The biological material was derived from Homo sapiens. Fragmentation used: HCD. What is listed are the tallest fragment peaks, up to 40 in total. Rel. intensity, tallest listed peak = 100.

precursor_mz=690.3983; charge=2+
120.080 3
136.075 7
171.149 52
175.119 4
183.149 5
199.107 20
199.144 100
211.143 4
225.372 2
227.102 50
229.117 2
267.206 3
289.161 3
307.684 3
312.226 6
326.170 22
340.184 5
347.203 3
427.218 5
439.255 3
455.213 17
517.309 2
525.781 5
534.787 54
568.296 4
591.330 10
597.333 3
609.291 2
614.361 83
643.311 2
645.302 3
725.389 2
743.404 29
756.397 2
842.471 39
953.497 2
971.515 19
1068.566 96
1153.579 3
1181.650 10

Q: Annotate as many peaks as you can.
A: 171.149 a2; 175.119 y1; 183.149 int. LP-CO; 199.107 int. PE-CO; 199.144 b2; 211.143 int. LP; 227.102 int. PE; 229.117 int. EV; 307.684 y6(2+); 312.226 b3; 326.170 int. PEV; 340.184 int. LPE; 347.203 y3; 439.255 int. VLPE; 455.213 int. PEVE; 517.309 y5; 525.781 y10-H2O(2+); 534.787 y10(2+); 591.330 y11(2+); 597.333 y6-NH3; 609.291 int. PEVEPG; 614.361 y6; 725.389 y7-H2O; 743.404 y7; 842.471 y8; 953.497 y9-H2O; 971.515 y9; 1068.566 y10; 1181.650 y11

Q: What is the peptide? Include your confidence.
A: VVLPEVEPGLTAR
Est. probability: 99%
Close rivals: none

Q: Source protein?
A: Syndecan-1 (SDC1, P18827), residues 105 to 117.

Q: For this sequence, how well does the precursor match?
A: The error is 0.0 ppm, given a calculated m/z of 690.3983.

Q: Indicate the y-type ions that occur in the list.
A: y1, y3, y5, y6, y7, y8, y9, y10 and y11.